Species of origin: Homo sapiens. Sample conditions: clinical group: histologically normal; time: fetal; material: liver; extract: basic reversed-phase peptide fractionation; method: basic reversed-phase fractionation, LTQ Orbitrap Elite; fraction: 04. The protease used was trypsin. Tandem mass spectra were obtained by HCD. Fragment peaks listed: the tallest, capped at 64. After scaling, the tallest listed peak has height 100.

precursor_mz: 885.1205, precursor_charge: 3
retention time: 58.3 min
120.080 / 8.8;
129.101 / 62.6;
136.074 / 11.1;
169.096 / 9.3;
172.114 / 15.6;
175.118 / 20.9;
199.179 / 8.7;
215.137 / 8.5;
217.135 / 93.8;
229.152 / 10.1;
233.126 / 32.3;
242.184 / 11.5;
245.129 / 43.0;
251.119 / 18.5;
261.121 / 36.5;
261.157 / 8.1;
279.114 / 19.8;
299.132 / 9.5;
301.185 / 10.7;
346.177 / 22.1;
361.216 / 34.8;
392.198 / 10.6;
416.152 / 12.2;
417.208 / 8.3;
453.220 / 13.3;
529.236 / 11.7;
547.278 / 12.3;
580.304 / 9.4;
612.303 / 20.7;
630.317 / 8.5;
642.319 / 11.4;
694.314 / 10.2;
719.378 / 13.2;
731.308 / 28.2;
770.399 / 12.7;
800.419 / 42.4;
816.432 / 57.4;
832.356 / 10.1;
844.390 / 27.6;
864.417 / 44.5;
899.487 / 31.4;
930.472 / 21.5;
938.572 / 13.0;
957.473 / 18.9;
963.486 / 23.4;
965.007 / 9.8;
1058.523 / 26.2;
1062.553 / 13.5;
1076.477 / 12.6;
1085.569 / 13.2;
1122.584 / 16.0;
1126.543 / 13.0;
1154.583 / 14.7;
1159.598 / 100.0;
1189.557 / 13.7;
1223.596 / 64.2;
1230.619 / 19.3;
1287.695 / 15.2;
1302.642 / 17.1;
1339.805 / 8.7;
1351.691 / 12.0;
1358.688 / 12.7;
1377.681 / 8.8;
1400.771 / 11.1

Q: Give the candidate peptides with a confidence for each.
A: MLTPAFHYDILKPYVGLM[Oxidation]ADSVR
P(correct): 99%

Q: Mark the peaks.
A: 175.118 is y1; 361.216 is y3; 547.278 is y5; 694.314 is y6; 864.417 is y8; 963.486 is y9; 1126.543 is y10; 1223.596 is y11; 612.303 is y11^2; 1351.691 is y12; 1154.583 is y20^2; 245.129 is b2; 346.177 is b3; 1076.477 is b9; 1189.557 is b10; 1302.642 is b11; 630.317 is y6-CH4SO; 800.419 is y8-CH4SO; 899.487 is y9-CH4SO; 1062.553 is y10-CH4SO; 1159.598 is y11-CH4SO; 580.304 is y11-CH4SO^2; 1287.695 is y12-CH4SO; 1400.771 is y13-CH4SO; 1122.584 is y20-CH4SO^2; 217.135 is a2; 416.152 is int. HYD; 417.208 is int. TPAF; 453.220 is int. PAFH; 529.236 is int. HYDI; 731.308 is int. PAFHYD; 120.080 is immonium F; 136.074 is immonium Y

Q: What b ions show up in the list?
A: b2, b3, b9, b10 and b11.

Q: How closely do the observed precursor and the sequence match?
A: We calculate m/z 885.1221, so the error is -1.8 ppm.